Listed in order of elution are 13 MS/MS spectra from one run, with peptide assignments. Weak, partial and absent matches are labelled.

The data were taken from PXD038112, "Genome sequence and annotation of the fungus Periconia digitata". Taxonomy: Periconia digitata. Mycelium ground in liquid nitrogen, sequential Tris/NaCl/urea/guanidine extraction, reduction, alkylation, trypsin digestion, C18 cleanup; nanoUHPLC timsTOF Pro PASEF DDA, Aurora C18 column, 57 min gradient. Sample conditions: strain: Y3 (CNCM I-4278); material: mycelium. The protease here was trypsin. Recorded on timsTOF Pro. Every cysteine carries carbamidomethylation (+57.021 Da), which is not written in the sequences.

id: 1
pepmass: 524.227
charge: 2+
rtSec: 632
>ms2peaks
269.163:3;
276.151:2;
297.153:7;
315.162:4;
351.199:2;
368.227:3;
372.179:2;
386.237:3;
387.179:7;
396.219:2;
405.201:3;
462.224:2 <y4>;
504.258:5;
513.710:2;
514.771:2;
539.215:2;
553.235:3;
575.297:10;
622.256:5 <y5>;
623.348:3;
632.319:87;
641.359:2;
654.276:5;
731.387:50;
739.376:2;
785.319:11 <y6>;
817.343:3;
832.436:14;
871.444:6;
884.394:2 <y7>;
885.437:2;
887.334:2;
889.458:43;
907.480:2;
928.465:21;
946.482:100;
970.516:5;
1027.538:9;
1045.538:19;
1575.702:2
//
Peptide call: YVYCTADR, probability 80%
Another precursor seems to contribute: VGGTVGAVEEK/2 at m/z 523.27, with y3 405.20, b8 641.36, y8 832.44, y9 889.46, y10 946.48

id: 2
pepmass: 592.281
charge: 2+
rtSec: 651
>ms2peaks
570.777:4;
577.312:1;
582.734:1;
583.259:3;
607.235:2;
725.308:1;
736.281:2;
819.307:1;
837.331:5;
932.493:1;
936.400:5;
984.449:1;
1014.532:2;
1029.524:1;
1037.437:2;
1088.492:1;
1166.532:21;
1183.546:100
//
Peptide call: unknown

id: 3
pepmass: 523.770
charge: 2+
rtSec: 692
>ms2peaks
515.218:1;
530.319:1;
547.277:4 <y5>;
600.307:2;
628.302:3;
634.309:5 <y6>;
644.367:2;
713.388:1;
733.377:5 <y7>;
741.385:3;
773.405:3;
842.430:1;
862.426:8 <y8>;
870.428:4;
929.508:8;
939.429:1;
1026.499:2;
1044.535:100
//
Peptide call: AIEVSPSSTR, probability 90%
Formula: C43H75N13O17
Cleavages seen: 4 of 9

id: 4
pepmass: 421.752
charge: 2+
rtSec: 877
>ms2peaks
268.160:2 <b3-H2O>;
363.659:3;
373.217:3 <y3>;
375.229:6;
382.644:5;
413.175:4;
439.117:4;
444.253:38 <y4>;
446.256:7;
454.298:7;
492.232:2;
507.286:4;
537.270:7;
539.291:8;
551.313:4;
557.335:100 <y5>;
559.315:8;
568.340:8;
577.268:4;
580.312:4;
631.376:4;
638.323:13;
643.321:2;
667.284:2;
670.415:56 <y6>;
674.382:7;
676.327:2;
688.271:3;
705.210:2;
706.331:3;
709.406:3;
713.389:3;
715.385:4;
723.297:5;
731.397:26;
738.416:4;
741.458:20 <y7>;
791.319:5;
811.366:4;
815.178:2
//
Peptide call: TAIIATPR, probability 90%
Formula: C37H67N11O11
Cleavages seen: 5 of 7

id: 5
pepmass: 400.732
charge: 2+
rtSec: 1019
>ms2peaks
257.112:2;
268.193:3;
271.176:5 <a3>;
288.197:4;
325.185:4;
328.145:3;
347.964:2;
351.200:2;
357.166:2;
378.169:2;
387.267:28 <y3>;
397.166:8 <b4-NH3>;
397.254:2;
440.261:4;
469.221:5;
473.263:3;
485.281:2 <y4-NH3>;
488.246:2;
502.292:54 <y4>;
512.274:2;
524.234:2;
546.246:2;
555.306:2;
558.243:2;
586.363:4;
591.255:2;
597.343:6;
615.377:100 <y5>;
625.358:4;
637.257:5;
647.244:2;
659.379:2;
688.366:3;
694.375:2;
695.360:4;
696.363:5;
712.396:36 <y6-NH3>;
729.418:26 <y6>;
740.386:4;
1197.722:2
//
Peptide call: ANLDVIR, probability 85%
Formula: C34H61N11O11
Cleavages seen: 4 of 6

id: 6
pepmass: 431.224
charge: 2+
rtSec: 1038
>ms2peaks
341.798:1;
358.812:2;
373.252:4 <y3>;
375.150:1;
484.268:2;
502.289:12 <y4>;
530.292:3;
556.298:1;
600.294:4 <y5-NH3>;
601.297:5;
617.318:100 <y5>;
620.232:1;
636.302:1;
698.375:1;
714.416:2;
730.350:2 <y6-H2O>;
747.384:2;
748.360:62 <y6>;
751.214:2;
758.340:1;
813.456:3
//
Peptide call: LMDEVVR, probability 85%
Formula: C36H64N10O12S
Cleavages seen: 4 of 6

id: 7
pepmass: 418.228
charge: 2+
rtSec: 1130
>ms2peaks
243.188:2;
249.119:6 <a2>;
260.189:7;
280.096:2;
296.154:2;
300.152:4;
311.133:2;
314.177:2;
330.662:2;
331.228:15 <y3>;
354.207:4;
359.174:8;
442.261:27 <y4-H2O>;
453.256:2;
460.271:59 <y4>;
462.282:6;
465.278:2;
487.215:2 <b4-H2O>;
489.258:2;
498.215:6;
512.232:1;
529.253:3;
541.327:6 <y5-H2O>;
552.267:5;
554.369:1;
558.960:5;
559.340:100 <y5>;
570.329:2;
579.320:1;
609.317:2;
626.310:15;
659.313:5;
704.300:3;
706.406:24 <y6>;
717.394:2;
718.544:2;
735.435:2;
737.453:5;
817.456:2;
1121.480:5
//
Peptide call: EFVEAIK, probability 75%

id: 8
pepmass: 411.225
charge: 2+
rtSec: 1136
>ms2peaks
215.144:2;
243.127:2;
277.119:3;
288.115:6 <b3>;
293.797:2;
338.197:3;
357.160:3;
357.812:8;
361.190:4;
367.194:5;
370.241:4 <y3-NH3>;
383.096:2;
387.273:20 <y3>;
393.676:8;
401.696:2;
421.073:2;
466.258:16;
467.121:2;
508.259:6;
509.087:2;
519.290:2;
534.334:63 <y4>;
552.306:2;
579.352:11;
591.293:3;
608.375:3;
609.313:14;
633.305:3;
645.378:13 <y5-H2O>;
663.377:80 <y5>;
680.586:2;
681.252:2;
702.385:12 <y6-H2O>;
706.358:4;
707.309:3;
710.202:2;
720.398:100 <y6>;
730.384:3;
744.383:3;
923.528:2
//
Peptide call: TGEFLVR, probability 85%
Formula: C37H60N10O11
Cleavages seen: 4 of 6

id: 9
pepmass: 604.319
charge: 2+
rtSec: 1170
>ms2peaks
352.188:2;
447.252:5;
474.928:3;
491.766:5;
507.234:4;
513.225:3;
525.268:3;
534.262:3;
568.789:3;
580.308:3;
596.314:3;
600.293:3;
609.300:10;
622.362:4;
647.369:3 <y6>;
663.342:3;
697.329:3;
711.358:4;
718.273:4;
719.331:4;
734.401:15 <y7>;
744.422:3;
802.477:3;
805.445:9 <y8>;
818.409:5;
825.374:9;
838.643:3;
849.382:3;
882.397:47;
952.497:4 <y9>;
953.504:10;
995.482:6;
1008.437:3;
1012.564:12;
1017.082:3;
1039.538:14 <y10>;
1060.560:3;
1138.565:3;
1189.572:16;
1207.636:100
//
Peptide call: APSFASTASQLK, probability 90%
Formula: C53H86N14O18
Cleavages seen: 5 of 11

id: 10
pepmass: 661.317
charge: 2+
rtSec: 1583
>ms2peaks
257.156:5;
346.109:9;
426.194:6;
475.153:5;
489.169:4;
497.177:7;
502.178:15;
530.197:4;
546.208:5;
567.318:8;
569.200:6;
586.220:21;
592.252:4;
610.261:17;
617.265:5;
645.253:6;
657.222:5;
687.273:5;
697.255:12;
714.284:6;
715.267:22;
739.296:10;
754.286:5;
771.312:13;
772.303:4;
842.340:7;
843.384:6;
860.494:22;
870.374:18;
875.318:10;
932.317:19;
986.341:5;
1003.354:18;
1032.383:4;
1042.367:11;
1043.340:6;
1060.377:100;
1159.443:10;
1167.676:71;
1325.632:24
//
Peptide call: unidentified

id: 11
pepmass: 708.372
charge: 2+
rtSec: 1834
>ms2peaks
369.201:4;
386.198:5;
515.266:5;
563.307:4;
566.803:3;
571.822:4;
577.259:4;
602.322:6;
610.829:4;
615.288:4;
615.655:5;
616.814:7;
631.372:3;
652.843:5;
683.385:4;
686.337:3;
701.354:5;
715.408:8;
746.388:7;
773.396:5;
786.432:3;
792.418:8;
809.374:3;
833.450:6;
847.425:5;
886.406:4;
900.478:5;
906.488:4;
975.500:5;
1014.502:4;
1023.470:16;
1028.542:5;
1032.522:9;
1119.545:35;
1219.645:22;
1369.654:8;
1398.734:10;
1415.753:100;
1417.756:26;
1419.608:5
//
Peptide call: unassigned

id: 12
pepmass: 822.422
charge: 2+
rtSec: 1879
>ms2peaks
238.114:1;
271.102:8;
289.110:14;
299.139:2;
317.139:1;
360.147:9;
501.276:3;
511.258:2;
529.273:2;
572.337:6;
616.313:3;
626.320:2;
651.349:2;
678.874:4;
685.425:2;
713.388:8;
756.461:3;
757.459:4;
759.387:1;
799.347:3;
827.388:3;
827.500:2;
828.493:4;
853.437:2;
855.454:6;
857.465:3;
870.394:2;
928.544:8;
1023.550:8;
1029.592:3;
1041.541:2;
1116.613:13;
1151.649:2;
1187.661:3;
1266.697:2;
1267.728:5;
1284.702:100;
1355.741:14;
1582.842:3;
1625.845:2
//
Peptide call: unknown

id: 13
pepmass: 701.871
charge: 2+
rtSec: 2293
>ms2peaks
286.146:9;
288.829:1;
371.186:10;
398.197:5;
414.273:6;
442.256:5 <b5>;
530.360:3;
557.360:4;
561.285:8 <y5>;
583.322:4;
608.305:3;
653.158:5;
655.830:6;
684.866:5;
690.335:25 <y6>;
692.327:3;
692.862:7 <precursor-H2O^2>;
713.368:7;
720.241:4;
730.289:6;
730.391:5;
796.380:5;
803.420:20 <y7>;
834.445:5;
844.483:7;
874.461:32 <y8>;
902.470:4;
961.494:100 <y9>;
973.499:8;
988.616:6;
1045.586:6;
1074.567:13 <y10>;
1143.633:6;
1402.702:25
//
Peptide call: AGSLLSALEEGLSR, probability 90%
Formula: C59H103N17O22
Cleavages seen: 6 of 13